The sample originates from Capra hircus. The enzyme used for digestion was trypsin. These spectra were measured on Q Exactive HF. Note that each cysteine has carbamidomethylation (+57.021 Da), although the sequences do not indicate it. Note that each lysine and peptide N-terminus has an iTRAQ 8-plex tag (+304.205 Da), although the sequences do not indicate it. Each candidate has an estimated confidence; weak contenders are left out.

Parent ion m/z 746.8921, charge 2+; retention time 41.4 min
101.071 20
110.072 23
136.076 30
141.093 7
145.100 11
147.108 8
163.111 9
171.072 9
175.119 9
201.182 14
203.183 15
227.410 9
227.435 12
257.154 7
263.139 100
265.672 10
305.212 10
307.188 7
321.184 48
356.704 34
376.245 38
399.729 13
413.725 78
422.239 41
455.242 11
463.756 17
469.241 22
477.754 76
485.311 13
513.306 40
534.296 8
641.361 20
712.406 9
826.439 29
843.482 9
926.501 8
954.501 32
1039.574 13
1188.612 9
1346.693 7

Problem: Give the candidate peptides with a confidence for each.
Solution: AHQANQLYPF
Reliability: confident

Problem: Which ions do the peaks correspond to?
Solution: 101.071 [imm. Q] | 110.072 [imm. H] | 136.076 [imm. Y] | 263.139 [y2+] | 305.212 [whole tag] | 376.245 [b1+] | 413.725 [b5++] | 469.241 [b6-NH3++] | 477.754 [b6++] | 485.311 [a2+] | 513.306 [b2+] | 534.296 [b7++] | 641.361 [b3+] | 712.406 [b4+] | 826.439 [b5+] | 926.501 [a6+] | 954.501 [b6+]